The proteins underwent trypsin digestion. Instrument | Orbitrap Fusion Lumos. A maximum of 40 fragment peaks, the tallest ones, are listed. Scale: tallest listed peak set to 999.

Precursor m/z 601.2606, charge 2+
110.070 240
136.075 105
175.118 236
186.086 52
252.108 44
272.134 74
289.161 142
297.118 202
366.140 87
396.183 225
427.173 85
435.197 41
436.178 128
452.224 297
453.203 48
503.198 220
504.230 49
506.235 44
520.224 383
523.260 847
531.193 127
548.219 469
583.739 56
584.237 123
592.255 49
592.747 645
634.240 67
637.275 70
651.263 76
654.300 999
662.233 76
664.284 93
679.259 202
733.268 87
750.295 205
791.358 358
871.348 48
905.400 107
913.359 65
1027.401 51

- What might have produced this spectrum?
  [Gln->pyro-Glu]-QGQNHMAYNR
ID confidence: high, 99%

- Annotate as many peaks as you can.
  110.07 (H immonium), 136.08 (Y immonium), 175.12 (y1), 186.09 (int. GQ), 252.11 (int. NH), 272.13 (y2-NH3), 289.16 (y2), 297.12 (b3), 396.18 (y6(2+)), 435.20 (y3-NH3), 452.22 (y3), 453.20 (y7(2+)), 506.24 (y4-NH3), 520.22 (a5), 523.26 (y4), 531.19 (b5-NH3), 548.22 (b5), 592.26 (precursor-H2O(2+)), 592.75 (precursor-NH3(2+)), 637.28 (y5-NH3), 651.26 (a6), 654.30 (y5), 662.23 (b6-NH3), 679.26 (b6), 733.27 (b7-NH3), 750.30 (b7), 791.36 (y6), 905.40 (y7), 913.36 (b8), 1027.40 (b9)

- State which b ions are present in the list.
  b3, b5, b6, b7, b8 and b9.

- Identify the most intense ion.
  The peak at m/z 654.300 is the ion y5, which here means the last 5 residues (MAYNR), charge 1+.